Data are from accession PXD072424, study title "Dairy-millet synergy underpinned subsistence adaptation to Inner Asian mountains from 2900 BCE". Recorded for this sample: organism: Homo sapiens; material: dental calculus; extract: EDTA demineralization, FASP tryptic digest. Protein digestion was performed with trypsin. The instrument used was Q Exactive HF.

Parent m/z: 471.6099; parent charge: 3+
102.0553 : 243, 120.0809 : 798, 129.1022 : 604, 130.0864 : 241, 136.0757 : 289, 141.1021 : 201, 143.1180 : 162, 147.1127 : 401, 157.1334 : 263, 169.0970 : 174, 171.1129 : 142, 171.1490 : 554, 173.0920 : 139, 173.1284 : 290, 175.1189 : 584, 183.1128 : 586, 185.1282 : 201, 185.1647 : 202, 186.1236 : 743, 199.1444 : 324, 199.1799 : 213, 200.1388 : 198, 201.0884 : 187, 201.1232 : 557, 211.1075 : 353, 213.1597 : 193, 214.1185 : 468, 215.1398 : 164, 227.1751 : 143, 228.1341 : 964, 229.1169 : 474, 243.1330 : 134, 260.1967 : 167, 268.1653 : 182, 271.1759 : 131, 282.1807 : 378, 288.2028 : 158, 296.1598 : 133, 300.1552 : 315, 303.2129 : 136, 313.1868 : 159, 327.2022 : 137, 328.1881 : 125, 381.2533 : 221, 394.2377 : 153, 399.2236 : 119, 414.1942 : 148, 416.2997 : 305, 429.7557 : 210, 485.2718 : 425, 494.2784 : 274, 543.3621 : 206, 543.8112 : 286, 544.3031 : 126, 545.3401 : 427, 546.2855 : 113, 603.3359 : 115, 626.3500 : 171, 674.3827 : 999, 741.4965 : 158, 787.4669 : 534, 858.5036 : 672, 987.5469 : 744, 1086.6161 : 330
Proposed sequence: LNVVEAIEEIRK (99%)
Mods: none
Monoisotopic mass: 1411.8035 Da
Backbone bonds with an ion: 10 of 11
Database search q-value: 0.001
Observed mass: 1411.808 Da
Residues the ladder does not order: L1-N2
Ions assigned: {"imm. E": 102.0553, "y1-H2O": 129.1022, "y1-NH3": 130.0864, "y1": 147.1127, "a2": 200.1388, "b2-NH3": 211.1075, "b2": 228.1341, "int. VEA": 300.1552, "y2": 303.2129, "int. NVV": 313.1868, "b3": 327.2022, "int. VVE": 328.1881, "y6++": 394.2377, "int. VVEA": 399.2236, "y3": 416.2997, "y7++": 429.7557, "y8-H2O++": 485.2718, "y8++": 494.2784, "y9++": 543.8112, "y4": 545.3401, "b6": 626.3500, "y5": 674.3827, "y6": 787.4669, "y7": 858.5036, "y8": 987.5469, "y9": 1086.6161}